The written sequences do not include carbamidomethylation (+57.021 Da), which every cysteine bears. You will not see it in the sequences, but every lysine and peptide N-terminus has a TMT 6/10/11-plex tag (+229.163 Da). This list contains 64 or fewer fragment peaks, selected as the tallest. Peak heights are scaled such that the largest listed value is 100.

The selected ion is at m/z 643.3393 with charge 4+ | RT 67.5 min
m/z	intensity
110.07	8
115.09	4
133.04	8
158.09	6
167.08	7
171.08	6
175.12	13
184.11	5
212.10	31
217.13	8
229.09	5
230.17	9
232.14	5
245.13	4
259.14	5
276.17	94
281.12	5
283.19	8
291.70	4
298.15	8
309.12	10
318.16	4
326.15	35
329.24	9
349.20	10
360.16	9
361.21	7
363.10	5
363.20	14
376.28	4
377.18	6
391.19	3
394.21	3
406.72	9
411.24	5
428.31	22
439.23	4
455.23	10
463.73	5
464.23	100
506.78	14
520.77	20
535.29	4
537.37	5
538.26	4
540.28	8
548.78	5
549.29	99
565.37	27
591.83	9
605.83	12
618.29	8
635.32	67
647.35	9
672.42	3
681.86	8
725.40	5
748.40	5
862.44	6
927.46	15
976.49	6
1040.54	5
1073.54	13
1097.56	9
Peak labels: 175.12 [y1], 276.17 [y2], 391.19 [y3], 538.26 [y4], 635.32 [y5], 318.16 [y5 2+], 748.40 [y6], 862.44 [y7], 976.49 [y8], 1073.54 [y9], 329.24 [b1], 428.31 [b2], 565.37 [b3], 283.19 [b3 2+], 725.40 [b4], 363.20 [b4 2+], 406.72 [b5 2+], 927.46 [b6], 464.23 [b6 2+], 1040.54 [b7], 520.77 [b7 2+], 1097.56 [b8], 549.29 [b8 2+], 605.83 [b9 2+], 158.09 [y1-NH3], 259.14 [y2-NH3], 618.29 [y5-NH3], 455.23 [b6-H2O 2+], 540.28 [b8-H2O 2+], 647.35 [b10-H2O 2+], 537.37 [a3], 184.11 [PN-CO internal], 212.10 [PN internal], 217.13 [PF-CO internal], 229.09 [NN internal], 245.13 [PF internal], 326.15 [PNN internal], 360.16 [PFD internal], 363.10 [CSD internal], 439.23 [PNNI internal], 110.07 [H immonium], 133.04 [C(cam) immonium], 230.17 [whole tag]
Likeliest peptide: VVHCSDLGLTSVPNNIPFDTR (0.99)
PTMs: only the fixed ones; Formula: C109[13C]4H181N30[15N]O35S; Monoisotopic mass: 2569.3162 Da; Bonds covered: 18 of 20; Species: Mus musculus; Neutral mass: 2569.328 Da

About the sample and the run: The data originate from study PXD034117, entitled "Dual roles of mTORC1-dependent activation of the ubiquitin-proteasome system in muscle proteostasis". Taxon: Mus musculus. Cleavage enzyme: trypsin. The spectra were recorded on Q Exactive HF.